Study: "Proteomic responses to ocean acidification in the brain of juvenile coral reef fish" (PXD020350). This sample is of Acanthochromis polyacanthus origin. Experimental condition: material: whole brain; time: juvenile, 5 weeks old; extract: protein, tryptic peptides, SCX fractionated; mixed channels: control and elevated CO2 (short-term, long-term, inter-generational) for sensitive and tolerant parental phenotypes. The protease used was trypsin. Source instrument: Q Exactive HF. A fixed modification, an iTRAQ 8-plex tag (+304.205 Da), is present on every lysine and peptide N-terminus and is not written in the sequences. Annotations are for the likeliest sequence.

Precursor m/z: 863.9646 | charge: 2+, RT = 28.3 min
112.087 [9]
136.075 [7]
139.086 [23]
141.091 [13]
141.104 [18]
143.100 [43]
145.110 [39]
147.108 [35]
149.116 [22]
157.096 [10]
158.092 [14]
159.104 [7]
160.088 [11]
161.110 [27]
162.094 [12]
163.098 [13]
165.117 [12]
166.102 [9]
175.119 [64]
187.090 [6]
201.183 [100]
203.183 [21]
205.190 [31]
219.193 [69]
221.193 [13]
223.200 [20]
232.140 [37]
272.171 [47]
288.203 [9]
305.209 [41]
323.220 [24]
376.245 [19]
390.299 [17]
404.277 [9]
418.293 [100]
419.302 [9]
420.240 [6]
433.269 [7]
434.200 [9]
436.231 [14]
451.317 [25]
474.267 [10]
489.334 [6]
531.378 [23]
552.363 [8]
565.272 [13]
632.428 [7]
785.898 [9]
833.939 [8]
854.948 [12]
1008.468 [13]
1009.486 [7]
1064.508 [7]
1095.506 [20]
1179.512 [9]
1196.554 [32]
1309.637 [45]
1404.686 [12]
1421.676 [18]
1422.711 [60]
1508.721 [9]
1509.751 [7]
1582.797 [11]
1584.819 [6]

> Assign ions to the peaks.
y1 175.119, y3 436.231, y4 565.272, y9 1008.468, y10 1095.506, y11 1196.554, y12 1309.637, b1 418.293, b2 531.378, b3 632.428, y1-NH3 158.092, a1 390.299, imm R-NH3 112.087

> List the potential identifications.
LLTSGGLSEENFR, probability 99%

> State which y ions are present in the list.
y1, y3, y4, y9, y10, y11 and y12.